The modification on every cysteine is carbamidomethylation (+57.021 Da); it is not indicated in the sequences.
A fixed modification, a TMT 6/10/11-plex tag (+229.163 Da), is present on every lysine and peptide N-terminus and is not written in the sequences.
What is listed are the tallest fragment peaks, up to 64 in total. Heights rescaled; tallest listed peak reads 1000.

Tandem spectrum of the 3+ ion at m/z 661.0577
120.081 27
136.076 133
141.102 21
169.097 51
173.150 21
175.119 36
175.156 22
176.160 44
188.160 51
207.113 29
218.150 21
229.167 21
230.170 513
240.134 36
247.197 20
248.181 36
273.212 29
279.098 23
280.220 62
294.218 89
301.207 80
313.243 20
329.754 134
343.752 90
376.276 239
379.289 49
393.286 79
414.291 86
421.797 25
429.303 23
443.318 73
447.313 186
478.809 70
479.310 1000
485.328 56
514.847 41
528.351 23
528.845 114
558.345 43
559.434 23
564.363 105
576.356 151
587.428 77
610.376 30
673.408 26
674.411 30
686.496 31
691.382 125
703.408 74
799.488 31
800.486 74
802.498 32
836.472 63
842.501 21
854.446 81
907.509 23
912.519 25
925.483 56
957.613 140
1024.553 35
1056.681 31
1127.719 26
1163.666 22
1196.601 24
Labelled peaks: y1 +K at 376.276; y2 +A at 447.313; y3 +E at 576.356; y4 +D at 691.382; y5 +Y at 854.446; y6 +A at 925.483; y7 +V at 1024.553; y9 +GD at 1196.601; b1 +K at 587.428; b1^2+ at 294.218; b2 +V at 686.496; b2^2+ at 343.752; b3^2+ +V at 393.286; b4^2+ +G at 421.797; b5 +D at 957.613; b5^2+ at 479.310; b6 +V at 1056.681; b6^2+ at 528.845; b7 +A at 1127.719; b7^2+ at 564.363; b9^2+ +YD at 703.408; y2-H2O at 429.303; y3-H2O at 558.345; a1 at 559.434; internal YD at 279.098; immonium Y at 136.076; whole tag at 230.170
Leading candidate: KVVGDVAYDEAK
Chance of being right: 0.99
Modifications: only the fixed ones
Molecular formula: C81[13C]12H152N17[15N]3O26
Calculated mass: 1980.1500 Da
Cleavages seen: 11 of 11
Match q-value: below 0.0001
Protein's organism: Mus musculus
Neutral mass: 1980.151 Da
Order not shown by the fragments: none
Probable second peptide in the scan: ALAPEYAK/2 at m/z 660.90, with b2 at 414.291; b3 at 485.328; y3 at 610.376; y5 at 836.472; y6 at 907.509

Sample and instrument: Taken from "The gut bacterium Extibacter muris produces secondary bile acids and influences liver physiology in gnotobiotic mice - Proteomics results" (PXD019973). Source species: Mus musculus. Conditions of this sample: material: liver. Proteins were digested with trypsin. Instrument used: Q Exactive HF.